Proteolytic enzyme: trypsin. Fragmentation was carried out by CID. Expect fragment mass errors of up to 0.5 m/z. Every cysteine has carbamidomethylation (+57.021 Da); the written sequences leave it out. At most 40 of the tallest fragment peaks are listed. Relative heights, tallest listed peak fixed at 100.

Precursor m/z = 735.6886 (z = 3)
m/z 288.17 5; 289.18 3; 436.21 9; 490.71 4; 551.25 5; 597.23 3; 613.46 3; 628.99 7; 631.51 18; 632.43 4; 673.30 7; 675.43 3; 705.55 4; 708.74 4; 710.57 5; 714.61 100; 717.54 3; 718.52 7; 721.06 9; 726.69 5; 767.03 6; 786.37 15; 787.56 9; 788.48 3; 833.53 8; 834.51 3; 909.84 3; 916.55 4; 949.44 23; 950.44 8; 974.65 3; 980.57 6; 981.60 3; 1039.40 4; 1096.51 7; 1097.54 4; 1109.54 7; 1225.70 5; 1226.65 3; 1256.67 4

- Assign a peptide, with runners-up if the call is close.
  TREGNDLYFEM[+15.9949]SDSGVIKK
Confidence: high
Also possible: nothing close

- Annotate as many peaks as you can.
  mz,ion
490.71,y9 2+
628.99,y11 2+
631.51,y6
632.43,y6 iso1
673.30,b6
710.57,y12 2+
767.03,y13 2+
786.37,b7
787.56,b7 iso1
833.53,y8
834.51,y8 iso1
949.44,b8
950.44,b8 iso1
974.65,y17 2+
980.57,y9
981.60,y9 iso1
1096.51,b9
1097.54,b9 iso1
1109.54,y10
1225.70,b10
1226.65,b10 iso1
1256.67,y11

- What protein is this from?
  ATP synthase subunit beta (atpD, A6QIU7), residues 189 to 207.

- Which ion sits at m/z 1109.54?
  The peak at m/z 1109.54 is y10: the last 10 residues (EMSDSGVIKK), charge 1+.

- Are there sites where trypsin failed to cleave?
  2 found, after R2 and K18.